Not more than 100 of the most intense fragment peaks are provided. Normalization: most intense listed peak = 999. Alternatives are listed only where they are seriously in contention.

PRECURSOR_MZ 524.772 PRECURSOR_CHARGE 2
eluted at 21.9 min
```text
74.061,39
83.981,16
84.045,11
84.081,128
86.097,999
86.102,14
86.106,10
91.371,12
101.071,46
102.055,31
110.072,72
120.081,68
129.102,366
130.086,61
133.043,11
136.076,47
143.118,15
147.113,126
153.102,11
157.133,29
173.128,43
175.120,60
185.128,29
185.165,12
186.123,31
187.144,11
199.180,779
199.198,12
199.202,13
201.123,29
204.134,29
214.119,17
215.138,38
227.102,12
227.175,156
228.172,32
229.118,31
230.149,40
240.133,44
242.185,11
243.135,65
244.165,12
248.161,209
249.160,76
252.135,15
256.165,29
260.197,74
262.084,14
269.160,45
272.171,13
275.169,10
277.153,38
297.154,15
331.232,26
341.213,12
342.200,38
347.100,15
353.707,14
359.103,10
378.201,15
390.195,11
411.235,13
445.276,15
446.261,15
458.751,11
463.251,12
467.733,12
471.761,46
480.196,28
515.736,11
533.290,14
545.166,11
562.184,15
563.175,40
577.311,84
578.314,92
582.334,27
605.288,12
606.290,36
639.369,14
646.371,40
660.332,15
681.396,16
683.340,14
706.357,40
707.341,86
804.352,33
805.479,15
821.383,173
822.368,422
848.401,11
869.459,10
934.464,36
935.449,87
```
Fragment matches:
y1 +K	147.113
y2 +I	260.197
y4 +GQ(+0.98)	446.261
y5 +C(+57.02)	606.290
y6 +T	707.341
y7 +D	822.368
y8 +I	935.449
b2 +II	227.175
b3 +D	342.200
y1-18	129.102
y1-17	130.086
y2-18	242.185
y7-18	804.352
a2	199.180
internal ID-28	201.123
internal Q(+0.98)I-28	215.138
internal ID	229.118
internal Q(+0.98)I	243.135
internal TC(+57.02)	262.084
internal C(+57.02)GQ(+0.98)	347.100
Imm-T	74.061
Imm-K-17	84.081
Imm-L/I	86.097
Imm-C(cam)	133.043
Potential peptides: {"IIDTC(+57.02)GQ(+0.98)IK": "confident, 98%"}
Share of listed intensity explained: 63% | Cleavages seen: 7 of 8 | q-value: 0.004 | Observed mass: 1047.529 Da | Residues the ladder does not order: G6-Q7

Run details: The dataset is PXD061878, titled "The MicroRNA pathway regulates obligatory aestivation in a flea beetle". Derived from Psylliodes chrysocephalus. Recorded for this sample: material: whole body, adult females (pool of 4). Protease used: trypsin. Tandem mass spectra were obtained on Q Exactive by means of HCD fragmentation.